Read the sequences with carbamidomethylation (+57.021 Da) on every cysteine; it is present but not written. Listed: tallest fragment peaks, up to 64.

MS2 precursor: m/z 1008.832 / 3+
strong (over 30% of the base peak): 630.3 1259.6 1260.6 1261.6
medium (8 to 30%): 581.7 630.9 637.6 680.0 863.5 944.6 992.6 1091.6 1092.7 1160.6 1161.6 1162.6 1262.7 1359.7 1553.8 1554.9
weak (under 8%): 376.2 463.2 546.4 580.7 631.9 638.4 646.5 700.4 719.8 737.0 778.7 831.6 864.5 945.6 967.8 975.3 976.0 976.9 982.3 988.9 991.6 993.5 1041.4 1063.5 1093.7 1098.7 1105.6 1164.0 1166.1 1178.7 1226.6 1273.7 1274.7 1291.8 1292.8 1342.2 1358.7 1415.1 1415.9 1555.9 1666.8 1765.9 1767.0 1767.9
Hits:
  VPFTEEQLFSIFDIVPGLEYCEVHR (0.99)
Modified residues: only the fixed ones
Share of listed intensity explained: 60%
Protein match: RNA-binding protein 45 (Rbm45, Q8CFD1)
Location: 256-280
Species: Rattus norvegicus
Measured neutral mass: 3023.474 Da
Assigned peaks:
* 1259.6 = y10
* 1260.6 = y10 iso1
* 630.3 = y10²⁺
* 944.6 = b8
* 680.0 = y11²⁺
* 1162.6 = y9
* 1553.8 = b13
* 1554.9 = b13 iso1
* 1160.6 = b10-H2O
* 863.5 = y6
* 1091.6 = b9
* 581.7 = y9²⁺
* 992.6 = y7
* 1274.7 = b11-NH3
* 1291.8 = b11
* 700.4 = y5
* 1292.8 = b11 iso1
* 967.8 = y16²⁺
* 1358.7 = y11
* 945.6 = b8 iso1
* 1178.7 = b10
* 1666.8 = b14
* 1767.0 = b15 iso1
* 1765.9 = b15
* 993.5 = y7 iso1
* 831.6 = b7
* 1105.6 = y8
* 864.5 = y6 iso1
* 1273.7 = b11-H2O

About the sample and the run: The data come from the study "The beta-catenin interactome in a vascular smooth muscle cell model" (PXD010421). In terms of species, the sample is from Rattus norvegicus. Conditions of this sample: strain: A10 (ATCC CRL-1476); material: aortic vascular smooth muscle cells; medium: high glucose DMEM with 10% fetal bovine serum; treatment: anti-beta-catenin antibody pull-down; extract: immunoprecipitate eluate. Cleavage enzyme: trypsin. Instrument and fragmentation method: LTQ Orbitrap Elite, CID. Fragments were measured at unit resolution, so match them within 0.5 m/z.